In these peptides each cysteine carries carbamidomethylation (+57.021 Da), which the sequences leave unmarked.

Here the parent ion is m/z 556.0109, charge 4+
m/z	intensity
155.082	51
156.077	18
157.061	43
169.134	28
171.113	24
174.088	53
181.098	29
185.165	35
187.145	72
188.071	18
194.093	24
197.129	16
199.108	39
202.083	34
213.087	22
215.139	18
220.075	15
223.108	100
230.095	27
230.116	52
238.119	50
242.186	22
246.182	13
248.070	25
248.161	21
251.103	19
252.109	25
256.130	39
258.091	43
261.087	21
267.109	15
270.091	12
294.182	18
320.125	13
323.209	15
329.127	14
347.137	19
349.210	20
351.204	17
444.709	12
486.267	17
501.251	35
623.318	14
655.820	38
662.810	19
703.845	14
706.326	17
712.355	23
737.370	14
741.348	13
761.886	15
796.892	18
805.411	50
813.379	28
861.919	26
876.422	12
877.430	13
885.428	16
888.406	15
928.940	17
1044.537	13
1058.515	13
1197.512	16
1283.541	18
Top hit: NSYSCSVVHE[Methyl]GLHNHHTTK
Conf.: toss-up
Alternatives: none in contention
Marked peaks: a2 = 174.088; b2 = 202.083; y2 = 248.161; b3-H2O = 347.137; y3 = 349.210; y4 = 486.267; y5 = 623.318; y12-NH3^2+ = 703.845; y12^2+ = 712.355; y6 = 737.370; y13^2+ = 761.886; y14-NH3^2+ = 796.892; y14^2+ = 805.411; y15-H2O^2+ = 876.422; y15^2+ = 885.428; y16^2+ = 928.940; y9 = 1044.537

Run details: Protein cleavage by trypsin. Instrument: Q Exactive HF (fragmentation by HCD).